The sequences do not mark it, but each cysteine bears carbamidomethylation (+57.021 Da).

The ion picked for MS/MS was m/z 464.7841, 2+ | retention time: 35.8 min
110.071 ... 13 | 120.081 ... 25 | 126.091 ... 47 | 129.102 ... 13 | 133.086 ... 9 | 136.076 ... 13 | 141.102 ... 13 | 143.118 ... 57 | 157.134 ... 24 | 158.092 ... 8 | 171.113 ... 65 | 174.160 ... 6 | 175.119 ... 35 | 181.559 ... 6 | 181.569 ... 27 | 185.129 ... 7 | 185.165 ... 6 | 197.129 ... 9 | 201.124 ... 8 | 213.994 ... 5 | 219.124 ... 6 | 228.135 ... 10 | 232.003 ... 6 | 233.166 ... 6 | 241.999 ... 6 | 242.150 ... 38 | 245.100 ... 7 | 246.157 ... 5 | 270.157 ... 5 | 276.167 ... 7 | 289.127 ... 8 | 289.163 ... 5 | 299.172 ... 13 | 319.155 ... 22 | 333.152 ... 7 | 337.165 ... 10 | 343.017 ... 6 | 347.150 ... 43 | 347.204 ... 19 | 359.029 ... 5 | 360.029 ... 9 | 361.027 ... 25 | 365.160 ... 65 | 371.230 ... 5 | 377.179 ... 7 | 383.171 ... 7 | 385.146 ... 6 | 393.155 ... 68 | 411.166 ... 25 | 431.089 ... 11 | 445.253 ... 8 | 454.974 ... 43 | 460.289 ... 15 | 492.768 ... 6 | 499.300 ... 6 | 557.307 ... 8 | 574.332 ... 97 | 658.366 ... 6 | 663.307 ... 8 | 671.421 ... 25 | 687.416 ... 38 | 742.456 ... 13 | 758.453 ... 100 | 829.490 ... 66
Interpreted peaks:
175.12 y1
276.17 y2
347.20 y3
460.29 y4
574.33 y5
687.42 y6
758.45 y7
829.49 y8
171.11 b2
242.15 b3
158.09 y1-NH3
557.31 y5-NH3
143.12 a2
157.13 internal-AI-CO
185.13 internal-AI
228.14 internal-IN
299.17 internal-AIN
ID: VAAINLATR
Assignment confidence: almost certain
Modified residues: none; Backbone bonds with an ion: 8 of 8; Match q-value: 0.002; Source protein: Probable ATP-dependent RNA helicase DHR2 (DHR2, P36009); Protein's organism: Saccharomyces cerevisiae; Observed mass: 927.554 Da; Stretches of unproven order: none

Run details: The sample was obtained from Saccharomyces cerevisiae. Digestion of the proteins employed trypsin. Data were collected with HCD fragmentation on Orbitrap Eclipse.